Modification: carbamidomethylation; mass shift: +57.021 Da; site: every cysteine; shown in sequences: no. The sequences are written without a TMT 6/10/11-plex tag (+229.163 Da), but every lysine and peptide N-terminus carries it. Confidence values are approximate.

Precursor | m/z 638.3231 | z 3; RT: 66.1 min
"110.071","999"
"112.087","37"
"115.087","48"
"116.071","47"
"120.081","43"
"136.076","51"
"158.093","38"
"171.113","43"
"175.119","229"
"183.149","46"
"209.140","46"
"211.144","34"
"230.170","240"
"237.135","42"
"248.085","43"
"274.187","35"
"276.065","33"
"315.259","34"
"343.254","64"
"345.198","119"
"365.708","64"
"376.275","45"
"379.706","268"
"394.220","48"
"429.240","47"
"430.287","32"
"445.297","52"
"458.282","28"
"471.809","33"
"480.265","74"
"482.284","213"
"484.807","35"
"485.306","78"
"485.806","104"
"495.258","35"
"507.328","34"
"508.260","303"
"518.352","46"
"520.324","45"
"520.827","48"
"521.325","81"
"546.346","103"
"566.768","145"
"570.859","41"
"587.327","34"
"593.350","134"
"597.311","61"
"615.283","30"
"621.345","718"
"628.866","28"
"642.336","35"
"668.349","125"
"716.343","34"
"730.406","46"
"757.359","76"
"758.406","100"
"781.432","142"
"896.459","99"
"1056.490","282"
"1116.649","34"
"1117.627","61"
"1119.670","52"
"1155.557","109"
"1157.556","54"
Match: DYIHVCDLADAHVR, secure
Modifications: only the fixed ones
Formula: C80[13C]4H130N23[15N]O25S
Theoretical neutral mass: 1911.9464 Da
Error: +0.5 ppm
Cleavages seen: 12 of 13
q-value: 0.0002
From protein: UDP-glucose 4-epimerase (Synpcc7942_0320, Q31RG7)
Residues: 227-240
Measured neutral mass: 1911.947 Da
Stretches of unproven order: A11-H12
Assigned peaks:
y1	175.119
y2	274.187
y4	482.284
y5	597.311
y6	668.349
y7	781.432
y8	896.459
y9	1056.490
y10	1155.557
b1	345.198
b2	508.260
b3	621.345
b4	758.406
b4++	379.706
b5++	429.240
b7++	566.768
b10++	716.343
y1-NH3	158.093
y3-NH3	394.220
a2	480.265
a3	593.350
a4	730.406
int. HV-CO	209.140
int. HV	237.135
int. CD	276.065
imm H	110.071
imm R-NH3	112.087
imm Y	136.076
whole tag	230.170

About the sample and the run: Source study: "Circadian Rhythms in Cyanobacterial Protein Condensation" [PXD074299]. The sample comes from Synechococcus elongatus PCC 7942 = FACHB-805. Recorded for this sample: strain: PCC 7942; time: dawn; extract: soluble supernatant fraction. The peptides result from digestion with trypsin. Instrument = Orbitrap Fusion Lumos; fragmentation = HCD.